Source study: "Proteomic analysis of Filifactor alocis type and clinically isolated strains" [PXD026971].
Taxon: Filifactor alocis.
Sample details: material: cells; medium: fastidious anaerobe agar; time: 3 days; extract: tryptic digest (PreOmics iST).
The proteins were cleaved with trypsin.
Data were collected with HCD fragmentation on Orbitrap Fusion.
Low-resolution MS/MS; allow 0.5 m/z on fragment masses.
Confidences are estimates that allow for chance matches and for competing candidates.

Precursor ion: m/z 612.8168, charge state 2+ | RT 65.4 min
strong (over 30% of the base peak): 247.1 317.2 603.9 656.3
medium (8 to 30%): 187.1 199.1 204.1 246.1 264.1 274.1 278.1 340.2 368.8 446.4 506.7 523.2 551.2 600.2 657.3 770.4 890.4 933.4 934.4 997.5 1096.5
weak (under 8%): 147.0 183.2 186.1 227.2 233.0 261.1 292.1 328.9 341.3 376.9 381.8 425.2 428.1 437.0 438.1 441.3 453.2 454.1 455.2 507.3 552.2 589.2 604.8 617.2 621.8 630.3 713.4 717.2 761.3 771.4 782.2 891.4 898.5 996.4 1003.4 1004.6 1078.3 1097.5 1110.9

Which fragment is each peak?
  147.0 y1
  186.1 y2-H2O
  187.1 y2-NH3
  204.1 y2
  264.1 a2
  274.1 b2-H2O
  292.1 b2
  317.2 y3
  328.9 y6^2+
  446.4 y4
  551.2 b4-H2O
  603.9 precursor-H2O^2+
  656.3 y6
  657.3 y6 isotope
  761.3 b6-H2O
  770.4 y7
  771.4 y7 isotope
  890.4 b7-H2O
  933.4 y8
  934.4 y8 isotope
  1003.4 b8-H2O
  1096.5 y9
  1097.5 y9 isotope

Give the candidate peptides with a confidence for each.
1. QYYNPLEIGK	firm, 99%

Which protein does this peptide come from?
Poly(3-hydroxyalkanoate) polymerase subunit PhaE (phaE, D6GU10), residues 92 to 101.